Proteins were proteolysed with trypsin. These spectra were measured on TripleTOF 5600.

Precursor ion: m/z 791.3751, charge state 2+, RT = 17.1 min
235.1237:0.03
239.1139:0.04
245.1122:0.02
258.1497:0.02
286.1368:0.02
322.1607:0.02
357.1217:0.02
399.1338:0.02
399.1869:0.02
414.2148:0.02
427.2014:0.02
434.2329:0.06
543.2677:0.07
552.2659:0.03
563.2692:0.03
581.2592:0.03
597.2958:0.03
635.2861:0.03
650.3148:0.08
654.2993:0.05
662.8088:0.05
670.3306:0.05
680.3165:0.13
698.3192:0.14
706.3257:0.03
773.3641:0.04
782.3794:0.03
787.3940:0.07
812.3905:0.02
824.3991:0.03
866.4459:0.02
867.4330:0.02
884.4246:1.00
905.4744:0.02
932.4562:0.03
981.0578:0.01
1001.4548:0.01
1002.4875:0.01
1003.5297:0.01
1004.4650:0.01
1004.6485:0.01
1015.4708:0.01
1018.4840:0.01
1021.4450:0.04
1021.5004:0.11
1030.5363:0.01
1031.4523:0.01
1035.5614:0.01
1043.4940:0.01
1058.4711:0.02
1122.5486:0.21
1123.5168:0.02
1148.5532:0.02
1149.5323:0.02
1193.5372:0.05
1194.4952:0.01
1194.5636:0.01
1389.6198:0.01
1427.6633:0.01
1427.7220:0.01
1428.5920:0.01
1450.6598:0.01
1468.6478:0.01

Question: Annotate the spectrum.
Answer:
434.23,y4
563.27,y5 +E
650.31,y6 +S
884.42,y8 +PH
1021.50,y9 +H
1122.55,y10 +T
597.30,y11^2+ +A
662.81,y12^2+ +M
706.33,y13^2+ +S
1468.65,y14 +G
258.15,b3 +LGS
698.32,b7
932.46,b9 +PH
1004.47,y9-17
654.30,y12-17^2+
1450.66,y14-18
543.27,b6-18
680.32,b7-18
1001.45,b10-18
1389.62,b14-18
782.38,p-18^2+
239.11,int. TH

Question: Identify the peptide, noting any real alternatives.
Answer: LGSMATHPHSETGTR
Confidence in the match: confident, 99%
Alternatives: none in contention